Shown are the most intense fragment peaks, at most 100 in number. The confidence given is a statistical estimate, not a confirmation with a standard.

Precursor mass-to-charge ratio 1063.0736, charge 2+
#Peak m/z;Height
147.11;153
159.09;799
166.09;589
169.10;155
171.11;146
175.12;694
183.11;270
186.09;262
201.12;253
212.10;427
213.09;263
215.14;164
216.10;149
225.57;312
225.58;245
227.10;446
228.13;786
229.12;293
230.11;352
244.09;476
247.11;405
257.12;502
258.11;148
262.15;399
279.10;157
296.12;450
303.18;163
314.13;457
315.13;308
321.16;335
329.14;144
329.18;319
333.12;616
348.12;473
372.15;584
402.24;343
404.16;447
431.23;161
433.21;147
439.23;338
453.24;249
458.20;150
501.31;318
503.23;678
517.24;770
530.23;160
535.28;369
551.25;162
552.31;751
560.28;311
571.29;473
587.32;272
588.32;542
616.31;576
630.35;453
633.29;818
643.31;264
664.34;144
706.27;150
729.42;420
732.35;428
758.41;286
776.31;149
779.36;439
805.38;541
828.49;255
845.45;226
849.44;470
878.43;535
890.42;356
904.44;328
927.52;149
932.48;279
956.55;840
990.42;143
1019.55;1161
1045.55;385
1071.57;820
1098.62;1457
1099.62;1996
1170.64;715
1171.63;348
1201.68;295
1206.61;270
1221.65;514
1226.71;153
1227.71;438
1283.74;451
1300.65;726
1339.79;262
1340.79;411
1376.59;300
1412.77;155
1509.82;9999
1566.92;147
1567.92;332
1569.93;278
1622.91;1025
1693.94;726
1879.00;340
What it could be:
  VM[Oxidation]GQALPELVDQVVEVVQR (high)
Modified residues: oxidation on M2 | Molecular formula: C92H157N25O30S | Calculated mass: 2124.1249 Da | Precursor mass error: +3.6 ppm | Matched intensity: 44% | Bonds covered: 15 of 18 | Precursor neutral mass: 2124.133 Da
Matched peaks: y1 = 175.12 | y2 = 303.18 | y3 = 402.24 | y4 = 501.31 | y5 = 630.35 | y6 = 729.42 | y7 = 828.49 | y8 = 956.55 | y9 = 1071.57 | y10 = 1170.64 | y12 = 1412.77 | y13 = 1509.82 | y14 = 1622.91 | y15 = 1693.94 | y17 = 1879.00 | b2 = 247.11 | b5 = 503.23 | b6 = 616.31 | b2-CH4SO = 183.11 | b5-CH4SO = 439.23 | b6-CH4SO = 552.31 | a6 = 588.32 | internal-GQA = 257.12 | internal-M[Oxidation]GQ = 333.12 | internal-M[Oxidation]GQA = 404.16
Another precursor seems to contribute: IDSYQEPFTHSAPESIPDTFEDAVNILKPSTIIGVAGAGR [z=4] - b2 = 229.12 | y5 = 431.23 | y7 = 587.32 | y12 = 1098.62 | y13 = 1226.71 | y14 = 1339.79 | y16 = 1566.92

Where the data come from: Digestion: trypsin. Data were collected with HCD fragmentation on Q Exactive HF.